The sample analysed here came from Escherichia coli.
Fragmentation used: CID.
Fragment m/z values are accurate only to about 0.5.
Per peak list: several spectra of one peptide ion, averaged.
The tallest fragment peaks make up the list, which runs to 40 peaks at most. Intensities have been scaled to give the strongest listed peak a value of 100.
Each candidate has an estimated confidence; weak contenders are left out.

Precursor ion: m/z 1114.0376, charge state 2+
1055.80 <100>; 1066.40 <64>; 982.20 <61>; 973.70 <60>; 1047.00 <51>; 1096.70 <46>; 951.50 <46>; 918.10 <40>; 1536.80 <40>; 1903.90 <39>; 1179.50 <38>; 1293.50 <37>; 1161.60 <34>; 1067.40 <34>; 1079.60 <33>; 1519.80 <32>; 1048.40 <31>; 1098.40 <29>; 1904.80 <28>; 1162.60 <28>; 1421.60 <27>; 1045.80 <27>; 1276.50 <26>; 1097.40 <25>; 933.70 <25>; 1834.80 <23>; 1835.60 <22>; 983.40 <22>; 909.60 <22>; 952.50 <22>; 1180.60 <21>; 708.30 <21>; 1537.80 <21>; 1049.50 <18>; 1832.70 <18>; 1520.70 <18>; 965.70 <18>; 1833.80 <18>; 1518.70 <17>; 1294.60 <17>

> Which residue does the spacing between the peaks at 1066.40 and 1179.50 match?
The gap comes to 113.10. The residue that fits is leucine or isoleucine (L/I), residue mass 113.08.

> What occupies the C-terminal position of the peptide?
Valine (V).

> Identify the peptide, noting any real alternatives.
HWAANQGWDLNKDGQIQFV 0.99

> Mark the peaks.
- b9, 1066.40
- b17 2+, 982.20
- b8, 951.50
- b16 2+, 918.10
- b13, 1536.80
- y17, 1903.90
- b10, 1179.50
- b11, 1293.50
- y10, 1161.60
- b9 iso1, 1067.40
- y13, 1519.80
- y9 or b9-H2O, 1048.40
- y17 iso1, 1904.80
- y10 iso1, 1162.60
- b12, 1421.60
- y18 2+, 1045.80
- b11-NH3 or y11, 1276.50
- b16, 1834.80
- b8 iso1, 952.50
- b10 iso1, 1180.60
- b6, 708.30
- b13 iso1, 1537.80
- y13 iso1, 1520.70
- b13-H2O, 1518.70
- b11 iso1, 1294.60

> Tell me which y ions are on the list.
y10, y13, y17 and y18.

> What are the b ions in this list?
b6, b8, b9, b10, b11, b12, b13, b16 and b17.